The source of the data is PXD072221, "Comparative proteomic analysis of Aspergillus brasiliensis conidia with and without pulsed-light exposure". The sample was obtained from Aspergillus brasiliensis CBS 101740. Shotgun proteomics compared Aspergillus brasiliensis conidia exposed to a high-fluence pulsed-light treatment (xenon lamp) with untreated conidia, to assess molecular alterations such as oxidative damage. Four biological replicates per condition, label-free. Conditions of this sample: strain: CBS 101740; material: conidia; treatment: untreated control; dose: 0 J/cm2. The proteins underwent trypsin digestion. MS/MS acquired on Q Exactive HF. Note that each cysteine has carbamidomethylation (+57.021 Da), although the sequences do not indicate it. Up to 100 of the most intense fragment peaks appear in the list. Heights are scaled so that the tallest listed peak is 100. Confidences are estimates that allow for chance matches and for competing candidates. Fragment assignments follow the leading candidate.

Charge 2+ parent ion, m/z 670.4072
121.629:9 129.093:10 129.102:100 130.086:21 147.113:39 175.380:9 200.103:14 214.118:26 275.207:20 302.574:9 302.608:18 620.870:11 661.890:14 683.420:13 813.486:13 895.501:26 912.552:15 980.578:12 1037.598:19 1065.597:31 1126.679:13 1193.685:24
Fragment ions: y1-H2O = 129.102 | y1-NH3 = 130.086 | y1 = 147.113 | b2 = 214.118 | y2 = 275.207 | y11^2 = 620.870 | prec-NH3^2 = 661.890 | b6 = 683.420 | y7 = 813.486 | b8 = 895.501 | y8 = 912.552 | a10 = 1037.598 | b10 = 1065.597 | y10 = 1126.679 | b11 = 1193.685
Candidates, best first:
1. VNTLVRPDGLKK (0.99)
PTMs: none
Calculated mass: 1338.7983 Da
Matched intensity: 83%
Bond coverage: 8 of 11
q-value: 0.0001
Source protein: Large ribosomal subunit protein uL23 N-terminal domain-containing protein (ASPBRDRAFT_199197, A0A1L9UAS4)
Protein positions: 121-132
Species: Aspergillus brasiliensis
Measured neutral mass: 1338.800 Da
Order not shown by the fragments: T3-L4, P7-D8, G9-L10